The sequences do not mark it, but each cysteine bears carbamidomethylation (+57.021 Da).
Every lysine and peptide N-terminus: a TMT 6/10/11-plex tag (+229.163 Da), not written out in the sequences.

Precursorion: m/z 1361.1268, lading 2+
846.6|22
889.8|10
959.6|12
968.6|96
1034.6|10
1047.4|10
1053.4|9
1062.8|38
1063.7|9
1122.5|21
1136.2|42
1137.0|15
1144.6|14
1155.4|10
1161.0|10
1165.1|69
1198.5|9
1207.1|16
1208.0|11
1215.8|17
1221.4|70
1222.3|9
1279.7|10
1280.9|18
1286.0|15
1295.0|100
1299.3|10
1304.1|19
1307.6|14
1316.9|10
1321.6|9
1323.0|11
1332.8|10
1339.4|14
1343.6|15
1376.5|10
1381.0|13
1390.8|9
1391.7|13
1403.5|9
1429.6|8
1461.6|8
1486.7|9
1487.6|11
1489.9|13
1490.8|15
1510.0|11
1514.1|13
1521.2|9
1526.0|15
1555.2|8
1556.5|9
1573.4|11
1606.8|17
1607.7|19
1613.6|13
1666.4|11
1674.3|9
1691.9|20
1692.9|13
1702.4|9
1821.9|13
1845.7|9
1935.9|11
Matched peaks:
1490.8: y13
1144.6: b6
1489.9: b9 +SEE
1691.9: b11 +SD
1935.9: b13 +ED
968.6: b13(2+)
1062.8: b15(2+) +MG
1136.2: b16(2+) +F
1221.4: b18(2+) +GL
1295.0: b19(2+) +F
1332.8: a8
1343.6: y12-18 or b8-17
1692.9: b11 13C
Top candidate: VEAKEESEESDEDMGFGLFD
Estimated confidence: strong
Runners-up: none
Calculated mass: 2720.2417 Da | Bonds covered: 9 of 19 | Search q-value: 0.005 | Observed mass: 2720.239 Da | Residues the ladder does not order: V1-E6, S10-D11, E12-D13, M14-G15, G17-L18

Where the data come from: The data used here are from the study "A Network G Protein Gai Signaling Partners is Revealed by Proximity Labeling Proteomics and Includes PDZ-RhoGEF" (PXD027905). Origin (species): Homo sapiens. Digestion enzyme: trypsin. For these measurements the instrument was Orbitrap Fusion and fragmentation was done by CID. MS2 resolution: low (0.5 m/z tolerance).